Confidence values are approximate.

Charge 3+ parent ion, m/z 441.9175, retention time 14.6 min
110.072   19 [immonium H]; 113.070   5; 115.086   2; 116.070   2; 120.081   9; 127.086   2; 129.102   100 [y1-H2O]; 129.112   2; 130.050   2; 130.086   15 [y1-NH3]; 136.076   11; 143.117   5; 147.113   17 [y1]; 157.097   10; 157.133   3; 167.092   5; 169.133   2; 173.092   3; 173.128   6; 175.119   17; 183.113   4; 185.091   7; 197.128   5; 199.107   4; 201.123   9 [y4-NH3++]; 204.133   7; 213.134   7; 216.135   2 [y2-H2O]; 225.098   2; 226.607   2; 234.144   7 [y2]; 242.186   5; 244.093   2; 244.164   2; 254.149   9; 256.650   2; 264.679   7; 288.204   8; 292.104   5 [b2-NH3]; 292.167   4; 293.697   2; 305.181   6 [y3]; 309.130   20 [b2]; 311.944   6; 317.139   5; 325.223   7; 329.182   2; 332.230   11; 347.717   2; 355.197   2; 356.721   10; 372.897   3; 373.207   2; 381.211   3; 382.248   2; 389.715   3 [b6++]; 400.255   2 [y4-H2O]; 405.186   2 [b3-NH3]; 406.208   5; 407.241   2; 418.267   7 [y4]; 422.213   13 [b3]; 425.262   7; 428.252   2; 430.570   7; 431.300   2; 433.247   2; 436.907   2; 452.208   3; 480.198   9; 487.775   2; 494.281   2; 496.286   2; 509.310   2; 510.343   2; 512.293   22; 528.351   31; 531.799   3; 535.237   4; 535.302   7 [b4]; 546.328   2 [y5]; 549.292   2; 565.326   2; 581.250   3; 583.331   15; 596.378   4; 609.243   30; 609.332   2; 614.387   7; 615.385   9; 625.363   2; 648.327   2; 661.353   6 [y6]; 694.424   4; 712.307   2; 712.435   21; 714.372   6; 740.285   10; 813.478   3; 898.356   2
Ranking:
- (cam)-NHIIKDQLASK: 50%
- NH(cam)IIKDQLASK: 25%

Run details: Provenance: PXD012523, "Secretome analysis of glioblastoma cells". The sample material stems from Homo sapiens. Conditions of this sample: strain: LN308 glioblastoma cell line; material: conditioned medium (secretome); medium: serum-free DMEM; extract: ethanol-precipitated proteins, tryptic digest. The sample was digested using trypsin. How were the spectra acquired? On Q Exactive, using HCD.